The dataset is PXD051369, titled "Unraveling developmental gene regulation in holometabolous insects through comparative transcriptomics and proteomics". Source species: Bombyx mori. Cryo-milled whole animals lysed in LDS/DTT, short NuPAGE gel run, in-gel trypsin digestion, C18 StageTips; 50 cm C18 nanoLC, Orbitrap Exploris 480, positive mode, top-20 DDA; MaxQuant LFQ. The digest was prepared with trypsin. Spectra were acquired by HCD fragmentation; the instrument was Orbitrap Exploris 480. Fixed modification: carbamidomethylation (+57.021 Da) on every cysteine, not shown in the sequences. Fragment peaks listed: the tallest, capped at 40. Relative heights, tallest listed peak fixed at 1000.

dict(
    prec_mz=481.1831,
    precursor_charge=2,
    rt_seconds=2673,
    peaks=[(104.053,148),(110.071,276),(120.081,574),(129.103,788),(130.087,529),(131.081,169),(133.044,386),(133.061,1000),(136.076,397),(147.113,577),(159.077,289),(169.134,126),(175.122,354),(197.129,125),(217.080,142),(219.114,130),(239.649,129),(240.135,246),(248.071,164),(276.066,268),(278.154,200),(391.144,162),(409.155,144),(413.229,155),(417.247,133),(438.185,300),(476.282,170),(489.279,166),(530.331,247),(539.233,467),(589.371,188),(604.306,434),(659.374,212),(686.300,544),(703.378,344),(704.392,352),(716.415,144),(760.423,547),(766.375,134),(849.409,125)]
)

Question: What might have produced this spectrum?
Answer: DCFTCMK (very strong)

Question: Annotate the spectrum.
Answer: 104.053 = imm(M); 120.081 = imm(F); 129.103 = y1-H2O; 130.087 = y1-NH3; 133.044 = imm(C(cam)); 147.113 = y1; 248.071 = a2; 276.066 = b2; 278.154 = y2; 391.144 = int. CFT-H2O; 409.155 = int. CFT; 438.185 = y3; 539.233 = y4; 686.300 = y5